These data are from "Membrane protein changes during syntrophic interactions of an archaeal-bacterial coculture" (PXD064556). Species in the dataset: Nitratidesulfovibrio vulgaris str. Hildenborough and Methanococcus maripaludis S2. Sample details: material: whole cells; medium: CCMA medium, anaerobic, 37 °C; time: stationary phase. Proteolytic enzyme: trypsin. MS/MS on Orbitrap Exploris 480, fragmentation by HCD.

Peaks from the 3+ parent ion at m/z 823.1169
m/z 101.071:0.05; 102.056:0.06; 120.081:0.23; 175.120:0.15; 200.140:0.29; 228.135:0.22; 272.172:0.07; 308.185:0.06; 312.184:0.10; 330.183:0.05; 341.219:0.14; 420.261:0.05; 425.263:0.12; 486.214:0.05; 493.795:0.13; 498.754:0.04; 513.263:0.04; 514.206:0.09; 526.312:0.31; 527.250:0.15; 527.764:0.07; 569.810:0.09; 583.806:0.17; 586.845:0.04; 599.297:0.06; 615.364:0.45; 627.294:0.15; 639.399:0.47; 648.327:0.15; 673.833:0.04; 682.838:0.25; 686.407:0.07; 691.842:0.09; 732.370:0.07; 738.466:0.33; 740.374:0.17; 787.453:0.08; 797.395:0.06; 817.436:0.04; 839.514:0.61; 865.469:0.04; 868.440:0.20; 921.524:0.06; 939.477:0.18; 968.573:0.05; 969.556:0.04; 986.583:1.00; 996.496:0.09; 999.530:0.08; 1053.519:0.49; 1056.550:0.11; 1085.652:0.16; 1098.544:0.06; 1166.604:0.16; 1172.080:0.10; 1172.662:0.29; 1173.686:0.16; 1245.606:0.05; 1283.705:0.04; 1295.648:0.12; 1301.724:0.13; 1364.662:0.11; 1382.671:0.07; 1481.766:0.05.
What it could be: {"SMTGHLLGAAGGLESVFTVLTLHR": "high, 99%"}
PTMs: none | Calculated monoisotopic mass: 2466.3053 Da | Precursor error: +9.5 ppm | Intensity explained: 69% | Protein: 3-oxoacyl-[acyl-carrier-protein] synthase 2 (fabF, Q72CS9)
Peak annotations: 102.056 [imm E], 120.081 [imm F], 175.120 [y1], 420.261 [y7^2], 425.263 [y3], 486.214 [a5], 493.795 [y8^2], 498.754 [b11^2], 514.206 [b5], 526.312 [y4], 583.806 [b13^2], 586.845 [y10^2], 599.297 [a6], 627.294 [b6], 639.399 [y5], 648.327 [b14^2], 682.838 [b15-H2O^2], 691.842 [b15^2], 732.370 [b16-H2O^2], 738.466 [y6], 740.374 [b7], 797.395 [b8], 817.436 [p-NH3^3], 839.514 [y7], 868.440 [b9], 939.477 [b10], 968.573 [y8-H2O], 969.556 [y8-NH3], 986.583 [y8], 996.496 [b11], 1053.519 [b12], 1085.652 [y9], 1166.604 [b13], 1283.705 [y11-H2O], 1295.648 [b14], 1301.724 [y11], 1364.662 [b15-H2O], 1382.671 [b15]
Likely also present: NLIFGANYLQSHILHFYHLSAQDFVQGPDTAPFVPR (5+, m/z 823.43): 228.135 [b2], 272.172 [y2], 341.219 [b3], 615.364 [y5], 787.453 [y7], 999.530 [y9], 1056.550 [y10]